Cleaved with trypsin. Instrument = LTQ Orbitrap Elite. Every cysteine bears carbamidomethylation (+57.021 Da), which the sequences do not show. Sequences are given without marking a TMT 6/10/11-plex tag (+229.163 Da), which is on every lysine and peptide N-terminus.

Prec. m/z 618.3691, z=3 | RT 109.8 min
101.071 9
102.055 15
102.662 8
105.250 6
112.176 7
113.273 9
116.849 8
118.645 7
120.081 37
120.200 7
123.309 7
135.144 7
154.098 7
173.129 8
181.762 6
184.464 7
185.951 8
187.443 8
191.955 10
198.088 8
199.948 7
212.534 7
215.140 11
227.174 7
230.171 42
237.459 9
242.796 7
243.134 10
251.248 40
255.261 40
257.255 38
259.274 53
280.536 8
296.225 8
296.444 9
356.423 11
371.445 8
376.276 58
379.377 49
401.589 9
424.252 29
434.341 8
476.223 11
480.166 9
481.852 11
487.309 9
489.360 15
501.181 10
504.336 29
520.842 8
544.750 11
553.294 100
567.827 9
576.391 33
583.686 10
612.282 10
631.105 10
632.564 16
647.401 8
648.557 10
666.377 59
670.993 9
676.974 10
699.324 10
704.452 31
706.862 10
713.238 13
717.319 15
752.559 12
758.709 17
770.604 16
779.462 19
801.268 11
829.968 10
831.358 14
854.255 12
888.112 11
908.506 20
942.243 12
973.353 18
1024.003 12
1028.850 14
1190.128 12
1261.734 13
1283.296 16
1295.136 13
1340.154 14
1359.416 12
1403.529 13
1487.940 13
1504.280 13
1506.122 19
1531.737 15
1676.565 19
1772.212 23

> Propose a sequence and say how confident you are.
GHEILELQSLQK (99%)

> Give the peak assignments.
imm Q = 101.071, imm E = 102.055, tag ion = 230.171, y1 = 376.276, b2 = 424.252, y2-NH3 = 487.309, y2 = 504.336, b3 = 553.294, b4 = 666.377, y4 = 704.452, b5 = 779.462, b6 = 908.506